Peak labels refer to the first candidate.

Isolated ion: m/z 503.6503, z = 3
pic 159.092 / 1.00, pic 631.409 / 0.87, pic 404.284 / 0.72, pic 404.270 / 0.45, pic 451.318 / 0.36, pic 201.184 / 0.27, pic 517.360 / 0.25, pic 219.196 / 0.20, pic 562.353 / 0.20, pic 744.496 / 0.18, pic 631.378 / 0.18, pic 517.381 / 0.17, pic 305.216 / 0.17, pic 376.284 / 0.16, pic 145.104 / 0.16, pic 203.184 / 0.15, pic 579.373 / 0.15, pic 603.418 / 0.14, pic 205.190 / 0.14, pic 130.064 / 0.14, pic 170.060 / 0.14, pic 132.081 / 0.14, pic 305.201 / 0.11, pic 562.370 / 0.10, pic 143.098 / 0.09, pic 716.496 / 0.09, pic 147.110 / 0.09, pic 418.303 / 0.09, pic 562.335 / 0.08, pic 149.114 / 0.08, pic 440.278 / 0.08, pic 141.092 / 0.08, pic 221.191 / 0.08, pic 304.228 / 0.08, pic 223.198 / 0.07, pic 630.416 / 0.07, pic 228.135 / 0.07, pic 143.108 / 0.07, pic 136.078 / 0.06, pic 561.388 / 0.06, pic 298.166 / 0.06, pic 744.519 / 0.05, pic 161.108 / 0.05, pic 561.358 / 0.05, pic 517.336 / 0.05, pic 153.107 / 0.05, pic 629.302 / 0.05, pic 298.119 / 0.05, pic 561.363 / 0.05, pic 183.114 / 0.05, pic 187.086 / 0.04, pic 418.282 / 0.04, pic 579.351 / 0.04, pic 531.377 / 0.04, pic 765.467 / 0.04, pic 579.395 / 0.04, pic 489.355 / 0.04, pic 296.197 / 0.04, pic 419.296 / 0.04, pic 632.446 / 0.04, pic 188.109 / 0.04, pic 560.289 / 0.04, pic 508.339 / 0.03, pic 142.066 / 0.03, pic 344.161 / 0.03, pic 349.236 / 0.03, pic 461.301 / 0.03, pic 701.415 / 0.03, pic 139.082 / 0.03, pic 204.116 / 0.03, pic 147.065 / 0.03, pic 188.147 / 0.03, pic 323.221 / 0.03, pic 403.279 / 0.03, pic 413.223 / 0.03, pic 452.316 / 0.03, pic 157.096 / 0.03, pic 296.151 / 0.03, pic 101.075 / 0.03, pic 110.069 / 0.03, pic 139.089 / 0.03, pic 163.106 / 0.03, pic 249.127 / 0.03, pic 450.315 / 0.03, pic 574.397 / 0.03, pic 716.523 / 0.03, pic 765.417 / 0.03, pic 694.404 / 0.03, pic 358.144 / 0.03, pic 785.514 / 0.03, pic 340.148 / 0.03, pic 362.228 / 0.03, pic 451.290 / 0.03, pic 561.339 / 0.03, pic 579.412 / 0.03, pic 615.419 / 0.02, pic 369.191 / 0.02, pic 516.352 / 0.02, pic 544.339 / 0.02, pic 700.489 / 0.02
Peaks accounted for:
y1+: 451.318
y2+: 579.373
y3+: 765.467
b1+: 404.284
b2+: 517.360
b3+: 631.409
b4+: 744.496
y2-H2O+: 561.363
y2-NH3+: 562.353
a1+: 376.284
a3+: 603.418
a4+: 716.496
internal-LN: 228.135
imm(W): 159.092
What it could be: {"[iTRAQ8plex]-VLNLWQK[iTRAQ8plex]": "95%"}
Modified residues: an iTRAQ 8-plex tag on the N-terminus and an iTRAQ 8-plex tag on K7
Molecular formula: C57[13C]14H117N17[15N]2O16
Calculated monoisotopic mass: 1507.9336 Da
Explained intensity: 44%
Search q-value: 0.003
Order not fixed by the main ion series: none

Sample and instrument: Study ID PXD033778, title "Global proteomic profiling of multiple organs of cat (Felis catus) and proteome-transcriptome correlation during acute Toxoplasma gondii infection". Species: Felis catus. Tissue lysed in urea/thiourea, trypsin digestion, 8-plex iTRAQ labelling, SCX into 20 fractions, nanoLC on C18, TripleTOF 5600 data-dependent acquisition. Recorded for this sample: time: 7 days post-infection. The enzyme used for digestion was trypsin. MS/MS acquired on TripleTOF 5600.